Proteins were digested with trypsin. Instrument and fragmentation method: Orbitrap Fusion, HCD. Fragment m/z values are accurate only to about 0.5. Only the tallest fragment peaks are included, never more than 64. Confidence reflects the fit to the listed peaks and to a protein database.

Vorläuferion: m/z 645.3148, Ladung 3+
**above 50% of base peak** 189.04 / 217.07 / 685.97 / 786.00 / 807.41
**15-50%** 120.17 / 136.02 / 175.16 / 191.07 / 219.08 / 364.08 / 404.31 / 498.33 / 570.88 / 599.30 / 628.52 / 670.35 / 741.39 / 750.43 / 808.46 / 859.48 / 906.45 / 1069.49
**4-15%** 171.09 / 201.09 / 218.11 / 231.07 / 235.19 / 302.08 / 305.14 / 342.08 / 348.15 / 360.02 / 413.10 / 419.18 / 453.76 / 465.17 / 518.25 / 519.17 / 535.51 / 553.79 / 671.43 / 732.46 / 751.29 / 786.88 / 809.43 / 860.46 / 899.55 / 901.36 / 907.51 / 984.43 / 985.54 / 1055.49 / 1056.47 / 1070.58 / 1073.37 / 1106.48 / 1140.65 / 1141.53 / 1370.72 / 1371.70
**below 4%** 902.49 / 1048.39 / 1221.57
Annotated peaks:
- y1+ +R, 175.16
- y3++ +LI, 201.09
- y4+ +P, 498.33
- y5+ +T, 599.30
- y6+ +A, 670.35
- y7+ +H, 807.41
- y7++, 404.31
- y8+ +V, 906.45
- y8++, 453.76
- y9+ +Y, 1069.49
- y9++, 535.51
- y10+ +A, 1140.65
- y10++, 570.88
- y11++ +D, 628.52
- y11+++, 419.18
- y12+ +N[Deamidated], 1370.72
- y12++, 685.97
- y13++ +E, 750.43
- y14++ +A, 786.00
- y15++ +F, 859.48
- b2+ +SE, 217.07
- b3+ +F, 364.08
- y13-H2O++, 741.39
- a2+, 189.04
- imm(F), 120.17
- imm(Y), 136.02
- y6+ isotope, 671.43
- y7+ isotope, 808.46
- y8+ isotope, 907.51
- y9+ isotope, 1070.58
- y10+ isotope, 1141.53
- y12+ isotope, 1371.70
Suggested sequence: SEFAEN[Deamidated]DAYVHATPLIR
Probability correct: 90%
Modified residues: deamidation on N6
Molecular formula: C86H128N22O29
Calculated monoisotopic mass: 1932.9218 Da
Mass error: +0.4 ppm
Matched intensity: 76%
Backbone bonds with an ion: 14 of 16
Residues whose order the peaks leave open: S1-E2